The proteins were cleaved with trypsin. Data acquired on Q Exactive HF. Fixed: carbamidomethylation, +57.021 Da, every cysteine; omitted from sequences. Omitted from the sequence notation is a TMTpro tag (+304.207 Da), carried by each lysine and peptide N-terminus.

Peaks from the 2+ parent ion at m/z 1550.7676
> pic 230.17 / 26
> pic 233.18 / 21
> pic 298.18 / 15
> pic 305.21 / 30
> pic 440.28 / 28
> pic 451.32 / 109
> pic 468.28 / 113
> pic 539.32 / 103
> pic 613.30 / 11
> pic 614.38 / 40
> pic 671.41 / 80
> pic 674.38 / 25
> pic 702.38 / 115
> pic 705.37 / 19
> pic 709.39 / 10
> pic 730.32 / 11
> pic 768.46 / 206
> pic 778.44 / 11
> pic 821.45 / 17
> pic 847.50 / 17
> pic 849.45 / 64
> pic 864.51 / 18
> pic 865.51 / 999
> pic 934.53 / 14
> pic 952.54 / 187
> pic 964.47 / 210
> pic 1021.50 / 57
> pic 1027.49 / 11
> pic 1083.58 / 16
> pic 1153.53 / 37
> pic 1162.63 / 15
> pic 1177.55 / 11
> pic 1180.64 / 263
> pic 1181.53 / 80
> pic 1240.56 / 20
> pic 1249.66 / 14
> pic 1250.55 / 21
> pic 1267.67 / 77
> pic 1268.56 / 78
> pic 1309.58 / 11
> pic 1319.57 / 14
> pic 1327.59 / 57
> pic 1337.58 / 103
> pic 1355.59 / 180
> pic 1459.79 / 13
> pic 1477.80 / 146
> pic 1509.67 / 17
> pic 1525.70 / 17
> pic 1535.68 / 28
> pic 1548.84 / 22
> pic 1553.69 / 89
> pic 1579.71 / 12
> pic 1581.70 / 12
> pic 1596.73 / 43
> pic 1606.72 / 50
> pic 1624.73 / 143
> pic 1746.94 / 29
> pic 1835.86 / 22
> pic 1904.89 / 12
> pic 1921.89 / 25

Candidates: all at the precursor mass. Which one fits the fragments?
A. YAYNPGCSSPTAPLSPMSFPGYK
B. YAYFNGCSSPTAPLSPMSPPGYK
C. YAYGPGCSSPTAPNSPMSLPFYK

B
b and y ions with a match: 7 for A, 16 for B and 5 for C.

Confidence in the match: 99%
Assigned peaks:
- 298.18: int(PLS)
- 305.21: intact tag
- 440.28: a1
- 451.32: y1
- 468.28: b1
- 539.32: b2
- 613.30: int(PLSPMS)
- 614.38: y2
- 671.41: y3
- 674.38: a3
- 702.38: b3
- 768.46: y4
- 821.45: a4
- 849.45: b4
- 865.51: y5
- 934.53: y6-H2O
- 952.54: y6
- 1083.58: y7
- 1162.63: y8-H2O
- 1180.64: y8
- 1249.66: y9-H2O
- 1250.55: b8-NH3
- 1267.67: y9
- 1337.58: b9-NH3
- 1459.79: y11-H2O
- 1477.80: y11
- 1535.68: b11-NH3
- 1548.84: y12
- 1606.72: b12-NH3
- 1746.94: y14